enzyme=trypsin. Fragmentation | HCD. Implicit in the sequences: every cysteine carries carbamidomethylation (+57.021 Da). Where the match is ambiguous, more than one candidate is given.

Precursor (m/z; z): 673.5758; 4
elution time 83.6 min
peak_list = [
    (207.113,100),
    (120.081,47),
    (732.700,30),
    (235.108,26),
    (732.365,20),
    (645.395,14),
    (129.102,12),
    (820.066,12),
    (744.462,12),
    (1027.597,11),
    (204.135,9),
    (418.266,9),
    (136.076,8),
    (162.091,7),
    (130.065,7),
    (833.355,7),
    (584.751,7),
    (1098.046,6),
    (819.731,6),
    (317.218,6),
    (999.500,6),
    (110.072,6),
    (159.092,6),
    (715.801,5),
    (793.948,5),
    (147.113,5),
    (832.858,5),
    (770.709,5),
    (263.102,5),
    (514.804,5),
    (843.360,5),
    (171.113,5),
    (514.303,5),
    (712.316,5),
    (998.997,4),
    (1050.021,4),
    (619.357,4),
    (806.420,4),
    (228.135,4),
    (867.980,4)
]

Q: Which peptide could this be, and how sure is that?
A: {"SFFDPTSQHRDWCPWVNITLGK": "99%"}

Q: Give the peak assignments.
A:
110.072: imm. H
120.081: imm. F
129.102: y1-H2O+
147.113: y1+
159.092: imm. W
171.113: internal LG
204.135: y2+
207.113: a2+
228.135: internal NI
235.108: b2+
263.102: internal FD
317.218: y3+
418.266: y4+
514.303: y9++
514.804: y9++ isotope
645.395: y6+
732.365: y18+++
732.700: y18+++ isotope
744.462: y7+
770.709: y19+++
819.731: y20+++
820.066: y20+++ isotope
998.997: y16++
999.500: y16++ isotope
1027.597: y9+
1098.046: y18++

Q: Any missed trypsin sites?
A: The number of missed sites is 1: after R10.